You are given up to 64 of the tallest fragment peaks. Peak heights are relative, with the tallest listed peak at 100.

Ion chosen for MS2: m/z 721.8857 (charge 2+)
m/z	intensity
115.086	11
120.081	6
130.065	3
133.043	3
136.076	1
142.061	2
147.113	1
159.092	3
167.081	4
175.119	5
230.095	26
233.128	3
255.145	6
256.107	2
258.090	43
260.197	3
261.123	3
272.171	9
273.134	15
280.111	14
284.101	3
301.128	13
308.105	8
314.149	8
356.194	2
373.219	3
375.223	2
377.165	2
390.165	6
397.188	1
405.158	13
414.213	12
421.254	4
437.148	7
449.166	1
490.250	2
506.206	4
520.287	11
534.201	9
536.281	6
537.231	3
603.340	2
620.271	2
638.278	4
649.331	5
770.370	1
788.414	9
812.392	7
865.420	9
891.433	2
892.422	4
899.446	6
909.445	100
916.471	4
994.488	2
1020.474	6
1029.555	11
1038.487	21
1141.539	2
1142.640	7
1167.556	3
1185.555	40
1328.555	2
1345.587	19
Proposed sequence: NWLLQGQLDDIK
How sure: 99%
Could also be: none
Modified residues: none
Theoretical neutral mass: 1441.7565 Da
Matched intensity: 17%
Backbone bonds with an ion: 8 of 11
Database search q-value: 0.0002
Neutral mass: 1441.757 Da
Ion assignments:
ion	m/z
y1	147.113
imm(W)	159.092
y2	260.197
a2	273.134
b2-NH3	284.101
b2	301.128
y3	375.223
b3-NH3	397.188
b3	414.213
y4	490.250
y7	788.414
y8-NH3	899.446
y8	916.471
y9	1029.555
y10	1142.640

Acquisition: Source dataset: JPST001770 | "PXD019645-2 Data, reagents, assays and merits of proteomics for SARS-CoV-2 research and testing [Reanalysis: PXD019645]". The study provides deep-scale proteomes of cell lines used in SARS-CoV-2 research (Calu-3, Caco-2, ACE2-transfected A549 and Vero E6) and follows proteome changes in Vero E6 cells on viral infection. It also builds spectral libraries for DIA and PRM assays of SARS-CoV-2 proteins. Peptides were generated by digestion with trypsin. Spectra from Orbitrap Fusion Lumos.